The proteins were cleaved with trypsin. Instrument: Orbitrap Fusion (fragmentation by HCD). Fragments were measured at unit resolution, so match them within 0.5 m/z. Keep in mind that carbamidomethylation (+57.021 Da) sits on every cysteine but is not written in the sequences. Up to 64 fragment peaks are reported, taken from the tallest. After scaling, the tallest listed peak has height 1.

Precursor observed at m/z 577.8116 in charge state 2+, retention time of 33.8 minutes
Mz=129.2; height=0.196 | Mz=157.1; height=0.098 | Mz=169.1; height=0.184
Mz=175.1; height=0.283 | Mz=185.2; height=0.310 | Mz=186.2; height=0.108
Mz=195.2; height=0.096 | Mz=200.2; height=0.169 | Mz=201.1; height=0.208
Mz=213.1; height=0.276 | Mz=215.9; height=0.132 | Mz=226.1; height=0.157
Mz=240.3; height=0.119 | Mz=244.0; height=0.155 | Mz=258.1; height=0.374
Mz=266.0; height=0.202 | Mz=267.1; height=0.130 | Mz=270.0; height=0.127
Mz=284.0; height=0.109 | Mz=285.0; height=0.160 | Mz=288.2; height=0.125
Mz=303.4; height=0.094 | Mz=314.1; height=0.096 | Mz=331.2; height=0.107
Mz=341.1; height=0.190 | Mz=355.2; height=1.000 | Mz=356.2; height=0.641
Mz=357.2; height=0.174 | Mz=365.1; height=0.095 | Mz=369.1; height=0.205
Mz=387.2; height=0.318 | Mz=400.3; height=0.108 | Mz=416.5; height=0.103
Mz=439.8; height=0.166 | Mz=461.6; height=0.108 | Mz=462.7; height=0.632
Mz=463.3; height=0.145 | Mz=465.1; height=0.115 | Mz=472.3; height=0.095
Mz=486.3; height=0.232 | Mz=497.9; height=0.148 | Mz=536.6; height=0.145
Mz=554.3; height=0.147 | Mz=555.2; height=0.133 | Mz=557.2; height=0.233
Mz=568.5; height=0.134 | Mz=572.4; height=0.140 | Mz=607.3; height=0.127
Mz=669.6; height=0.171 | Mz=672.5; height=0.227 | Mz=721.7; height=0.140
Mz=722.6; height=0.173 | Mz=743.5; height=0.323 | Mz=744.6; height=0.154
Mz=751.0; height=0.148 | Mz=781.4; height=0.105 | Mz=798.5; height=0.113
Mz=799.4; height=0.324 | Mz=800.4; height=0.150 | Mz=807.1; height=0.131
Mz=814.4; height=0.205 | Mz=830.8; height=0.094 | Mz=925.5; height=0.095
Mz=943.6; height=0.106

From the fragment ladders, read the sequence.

The precursor has m/z 577.8116 and charge 2+, which gives a neutral mass of 1153.609 Da.

y ions in order from the C-terminus, measured from water plus a proton (19.018):
y1 175.1: +156.1 = R
y3 387.2: +212.1 = maybe D + P, or L/I + V; order not shown
y4 486.3: +99.1 = V
y5 557.2: +70.9 = A
y6 672.5: +115.3 = D
y7 743.5: +71.0 = A
y8 814.4: +70.9 = A
From the last y ion to the intact peptide (MH+): 340.2 = residues left unassigned

The b ladder begins at 1.007 (a proton) and is read from the N-terminus:
b2 213.1: +212.1 = maybe D + P, or L/I + V; order not shown
b3 341.1: +128.0 = K/Q

Putting the steps together: (212.1 Da)(K/Q)AADAV(212.1 Da)R. This is not a full sequence.

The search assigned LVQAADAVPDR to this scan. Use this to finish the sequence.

The gap of 212.1 is LV, calculated 212.152.
The gap of 212.1 is PD, calculated 212.080.
The peptide's calculated mass is 1153.609 Da.

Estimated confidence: 0.99
Assignments:
157.1: y1-H2O
175.1: y1
185.2: a2
195.2: b2-H2O
213.1: b2
341.1: b3
387.2: y3
486.3: y4
557.2: y5
672.5: y6
743.5: y7
744.6: y7 iso1
814.4: y8
925.5: y9-NH3